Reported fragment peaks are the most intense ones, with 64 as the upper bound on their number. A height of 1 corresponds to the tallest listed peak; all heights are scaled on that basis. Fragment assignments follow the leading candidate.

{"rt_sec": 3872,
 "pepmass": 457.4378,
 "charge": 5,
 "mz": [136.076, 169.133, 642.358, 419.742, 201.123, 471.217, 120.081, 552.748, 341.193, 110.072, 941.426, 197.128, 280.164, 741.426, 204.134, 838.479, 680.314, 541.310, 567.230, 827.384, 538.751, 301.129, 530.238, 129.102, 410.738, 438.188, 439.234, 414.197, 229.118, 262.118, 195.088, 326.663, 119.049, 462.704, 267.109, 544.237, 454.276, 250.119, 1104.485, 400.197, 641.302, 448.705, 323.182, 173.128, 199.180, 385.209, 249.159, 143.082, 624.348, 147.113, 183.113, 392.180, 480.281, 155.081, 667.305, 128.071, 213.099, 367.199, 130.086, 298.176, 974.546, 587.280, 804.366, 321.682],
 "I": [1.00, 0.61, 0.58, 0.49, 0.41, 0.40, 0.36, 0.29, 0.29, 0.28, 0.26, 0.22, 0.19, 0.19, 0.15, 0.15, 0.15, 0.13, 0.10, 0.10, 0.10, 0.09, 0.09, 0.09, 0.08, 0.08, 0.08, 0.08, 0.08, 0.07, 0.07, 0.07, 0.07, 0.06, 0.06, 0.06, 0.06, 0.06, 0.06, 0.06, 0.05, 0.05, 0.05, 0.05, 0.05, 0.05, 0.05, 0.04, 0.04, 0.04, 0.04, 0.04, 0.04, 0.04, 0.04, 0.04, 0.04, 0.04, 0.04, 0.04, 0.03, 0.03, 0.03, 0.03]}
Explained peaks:
* 147.113 = y1 +K
* 204.134 = y2 +G
* 341.193 = y3 +H
* 454.276 = y4 +I
* 541.310 = y5 +S
* 642.358 = y6 +T
* 321.682 = y6++
* 741.426 = y7 +V
* 838.479 = y8 +P
* 419.742 = y8++
* 280.164 = y8+++
* 301.129 = b2 +YH
* 438.188 = b3 +H
* 567.230 = b4 +E
* 680.314 = b5 +L
* 827.384 = b6 +F
* 414.197 = b6++
* 941.426 = b7 +N
* 471.217 = b7++
* 1104.485 = b8 +Y
* 552.748 = b8++
* 129.102 = y1-H2O
* 130.086 = y1-NH3
* 323.182 = y3-H2O
* 624.348 = y6-H2O
* 410.738 = y8-H2O++
* 462.704 = b7-NH3++
* 544.237 = b8-NH3++
* 169.133 = internal-PV-CO
* 173.128 = internal-VT-CO
* 183.113 = internal-VT-H2O
* 195.088 = internal-HG
* 197.128 = internal-PV
* 201.123 = internal-VT
* 229.118 = internal-ID
* 262.118 = internal-FN
* 267.109 = internal-HE
* 298.176 = internal-PVT
* 385.209 = internal-PVTS
* 392.180 = internal-YID
* 110.072 = H immonium
* 120.081 = F immonium
* 136.076 = Y immonium
Ranking:
* YHHELFNYIDLPVTSIHGK	very strong, 99%
Chemical formula: C107H155N27O29
Theoretical neutral mass: 2282.1484 Da
Precursor mass error: +1.8 ppm
Matched intensity: 88%
Bond coverage: 15 of 18
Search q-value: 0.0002
Protein match: Probable ATP-dependent RNA helicase pitchoune (pit, Q9VD51)
Location: 448-466
Measured neutral mass: 2282.153 Da
Order not fixed by the main ion series: Y1-H2, I9-L11

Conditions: The biological source of the sample is Drosophila melanogaster. The proteins had been digested by trypsin. Recorded with HCD fragmentation (instrument: Q Exactive).